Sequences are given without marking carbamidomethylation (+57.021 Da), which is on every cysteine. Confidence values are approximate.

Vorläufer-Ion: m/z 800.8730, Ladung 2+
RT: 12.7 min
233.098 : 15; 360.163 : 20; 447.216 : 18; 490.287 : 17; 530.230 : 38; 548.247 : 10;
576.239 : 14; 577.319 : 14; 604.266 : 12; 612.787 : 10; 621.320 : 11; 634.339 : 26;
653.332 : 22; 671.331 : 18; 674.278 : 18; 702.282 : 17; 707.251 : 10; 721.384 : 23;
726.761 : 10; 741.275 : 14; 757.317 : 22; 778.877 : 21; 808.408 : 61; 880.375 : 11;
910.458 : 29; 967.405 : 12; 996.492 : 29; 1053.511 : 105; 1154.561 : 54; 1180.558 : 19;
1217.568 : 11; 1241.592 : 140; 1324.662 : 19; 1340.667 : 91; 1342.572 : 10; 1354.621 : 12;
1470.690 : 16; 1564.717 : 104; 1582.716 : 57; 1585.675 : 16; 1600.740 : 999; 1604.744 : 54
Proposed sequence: MEVSTGSTSSGSTEIK
Estimated confidence: very high
Mods: none
Theoretical neutral mass: 1599.7298 Da
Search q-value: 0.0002
Assigned peaks:
- 233.098: a2
- 360.163: b3
- 490.287: y4
- 530.230: b5-H2O
- 548.247: b5
- 577.319: y5
- 612.787: y13-NH3++
- 634.339: y6
- 674.278: b7-H2O
- 721.384: y7
- 808.408: y8
- 880.375: b9
- 967.405: b10
- 996.492: y10
- 1053.511: y11
- 1154.561: y12
- 1241.592: y13
- 1340.667: y14
- 1600.740: precursor

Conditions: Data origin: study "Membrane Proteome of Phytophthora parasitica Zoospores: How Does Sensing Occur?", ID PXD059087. The biological source of the sample is Phytophthora nicotianae. Sample details: material: zoospore flagella membrane fraction; time: zoospore stage; medium: V8 liquid medium, then 2% water agar for 7 days, zoospores released in water; extract: membrane-enriched (Mem-PER), SDS-PAGE gel band in-gel tryptic digest. Proteins were subjected to digestion with trypsin. Acquisition was done on timsTOF Pro.